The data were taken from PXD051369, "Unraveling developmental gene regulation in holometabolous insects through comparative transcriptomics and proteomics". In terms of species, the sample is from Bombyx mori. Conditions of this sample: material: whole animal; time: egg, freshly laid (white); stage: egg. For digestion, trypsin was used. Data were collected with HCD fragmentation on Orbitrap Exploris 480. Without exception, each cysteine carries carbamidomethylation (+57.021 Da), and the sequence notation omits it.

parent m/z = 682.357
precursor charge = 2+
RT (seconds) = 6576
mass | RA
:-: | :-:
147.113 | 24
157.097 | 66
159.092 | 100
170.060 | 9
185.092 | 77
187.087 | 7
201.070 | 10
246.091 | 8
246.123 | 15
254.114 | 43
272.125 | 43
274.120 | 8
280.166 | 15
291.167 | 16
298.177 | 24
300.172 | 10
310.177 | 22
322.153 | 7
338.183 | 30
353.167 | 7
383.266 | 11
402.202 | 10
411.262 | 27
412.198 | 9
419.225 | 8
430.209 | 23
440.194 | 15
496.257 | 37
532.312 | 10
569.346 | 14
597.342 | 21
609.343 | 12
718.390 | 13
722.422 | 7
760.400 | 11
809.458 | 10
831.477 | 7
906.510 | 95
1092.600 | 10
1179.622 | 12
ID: SPSWPSLLWYK
Conf.: almost certain, 99%
Lower-ranked matches: none found
PTMs: none
Formula: C68H94N14O16
Backbone bonds with an ion: 9 of 10
Source protein: Gem-associated protein 5 (A0A8R2DLY2)
Peak identities: 159.092 [W immonium]; 906.510 [y7]; 185.092 [b2]; 157.097 [a2]; 272.125 [b3]; 254.114 [b3-H2O]; 496.257 [y3]; 411.262 [int(PSLL)]; 298.177 [int(PSL)]; 147.113 [y1]; 310.177 [y2]; 597.342 [int(PSLLW)]; 440.194 [b4-H2O]; 246.123 [int(SW-CO)]; 280.166 [int(PSL-H2O)]; 1179.622 [y9]; 609.343 [y4]; 760.400 [int(PSLLWY)]; 809.458 [y6]; 300.172 [int(LW)]; 1092.600 [y8]; 274.120 [int(SW)]; 722.422 [y5]